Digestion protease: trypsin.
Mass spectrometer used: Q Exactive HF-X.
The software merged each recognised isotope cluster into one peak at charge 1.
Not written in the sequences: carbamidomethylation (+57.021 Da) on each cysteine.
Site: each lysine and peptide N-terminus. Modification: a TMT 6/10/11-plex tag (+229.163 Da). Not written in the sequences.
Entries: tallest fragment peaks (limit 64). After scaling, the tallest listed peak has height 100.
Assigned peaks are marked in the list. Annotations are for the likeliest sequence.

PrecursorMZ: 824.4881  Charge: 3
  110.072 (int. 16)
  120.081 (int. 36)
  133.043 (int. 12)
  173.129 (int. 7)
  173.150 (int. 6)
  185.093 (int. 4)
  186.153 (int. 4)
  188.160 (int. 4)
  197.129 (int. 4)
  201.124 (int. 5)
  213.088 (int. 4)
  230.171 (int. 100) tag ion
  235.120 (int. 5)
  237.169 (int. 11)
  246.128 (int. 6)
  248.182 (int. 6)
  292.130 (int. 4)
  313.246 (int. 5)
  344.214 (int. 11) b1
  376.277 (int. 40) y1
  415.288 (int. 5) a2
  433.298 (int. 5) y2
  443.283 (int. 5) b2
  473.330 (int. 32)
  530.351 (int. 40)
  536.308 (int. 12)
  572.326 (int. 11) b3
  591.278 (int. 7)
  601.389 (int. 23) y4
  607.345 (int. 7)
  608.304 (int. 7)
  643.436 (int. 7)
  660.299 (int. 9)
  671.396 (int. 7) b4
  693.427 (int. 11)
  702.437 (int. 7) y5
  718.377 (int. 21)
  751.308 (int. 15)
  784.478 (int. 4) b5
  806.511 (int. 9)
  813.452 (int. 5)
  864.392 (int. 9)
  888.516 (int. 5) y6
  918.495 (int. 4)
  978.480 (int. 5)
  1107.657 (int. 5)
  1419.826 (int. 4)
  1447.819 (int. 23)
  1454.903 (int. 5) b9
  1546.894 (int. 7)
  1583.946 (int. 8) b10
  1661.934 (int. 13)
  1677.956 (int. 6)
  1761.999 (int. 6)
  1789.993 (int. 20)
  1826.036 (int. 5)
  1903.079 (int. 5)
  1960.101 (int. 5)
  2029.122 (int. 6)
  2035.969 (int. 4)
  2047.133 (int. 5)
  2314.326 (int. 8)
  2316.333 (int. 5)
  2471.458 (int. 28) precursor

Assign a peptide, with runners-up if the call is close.
NVEVIELAKEWTPAGK
Match confidence: 0.95
Could also be: NVEVIELAKEWTAPGK [0.05]
The order of two neighbouring residues is in doubt.

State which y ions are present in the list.
y1, y2, y4, y5 and y6.

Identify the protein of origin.
AP-3 complex subunit beta-1 (AP3B1, O00203), residues 650 to 665.

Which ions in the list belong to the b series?
b1, b2, b3, b4, b5, b9 and b10.

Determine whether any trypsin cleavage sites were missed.
Cleavage did not occur after K9; the total is 1.